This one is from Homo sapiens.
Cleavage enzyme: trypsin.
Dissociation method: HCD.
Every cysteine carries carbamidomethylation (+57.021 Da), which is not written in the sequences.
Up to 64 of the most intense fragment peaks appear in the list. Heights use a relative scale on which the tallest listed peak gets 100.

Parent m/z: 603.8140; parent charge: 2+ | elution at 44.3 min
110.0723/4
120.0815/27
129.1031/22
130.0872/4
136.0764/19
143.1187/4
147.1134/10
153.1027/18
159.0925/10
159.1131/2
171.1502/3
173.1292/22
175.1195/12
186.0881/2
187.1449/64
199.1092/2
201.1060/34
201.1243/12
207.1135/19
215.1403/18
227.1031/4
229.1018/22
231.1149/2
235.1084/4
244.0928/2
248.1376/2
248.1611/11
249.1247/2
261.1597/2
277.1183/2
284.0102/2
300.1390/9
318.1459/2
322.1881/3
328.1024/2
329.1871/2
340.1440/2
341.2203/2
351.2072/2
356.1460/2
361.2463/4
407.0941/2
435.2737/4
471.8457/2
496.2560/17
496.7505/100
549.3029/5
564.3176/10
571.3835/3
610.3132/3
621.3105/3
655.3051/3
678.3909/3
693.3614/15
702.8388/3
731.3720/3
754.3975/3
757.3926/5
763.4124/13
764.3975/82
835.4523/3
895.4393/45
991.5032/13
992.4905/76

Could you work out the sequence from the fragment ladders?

The precursor's neutral mass is 1205.613 Da, given m/z 603.8140 and charge 2+.

Starting from water plus a proton (19.018), the y series reads from the C-terminus:
y1 175.1195: +156.1017 = R
y2 322.1881: +147.0686 = F
y3 435.2737: +113.0856 = L/I
y4 564.3176: +129.0439 = E
y5 693.3614: +129.0438 = a mass that would fit E
y6 764.3975: +71.0361 = A
y7 895.4393: +131.0418 = M
y8 992.4905: +97.0512 = P
Last y ion to whole peptide (MH+): 214.13 = maybe L/I + T; order not shown

Partial sequence: [214.13 Da]PMA[129.0438 Da]ELFR. Leu and Ile weigh the same, so both are written L.

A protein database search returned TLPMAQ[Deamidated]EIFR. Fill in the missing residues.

214.13 Da is TL, whose residues add up to 214.132.
129.0438 Da is Q[Deamidated], whose residues add up to 129.043.
Its calculated mass is 1205.611 Da, and the precursor gives 1205.613.

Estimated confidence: secure
Peak annotations: 496.7505 y8^2+, 764.3975 y6, 992.4905 y8, 187.1449 a2, 895.4393 y7, 201.1060 internal PM-CO, 120.0815 imm. F, 229.1018 internal PM, 215.1403 b2, 693.3614 y5, 175.1195 y1, 564.3176 y4, 300.1390 internal PMA, 435.2737 y3, 322.1881 y2, 261.1597 internal IF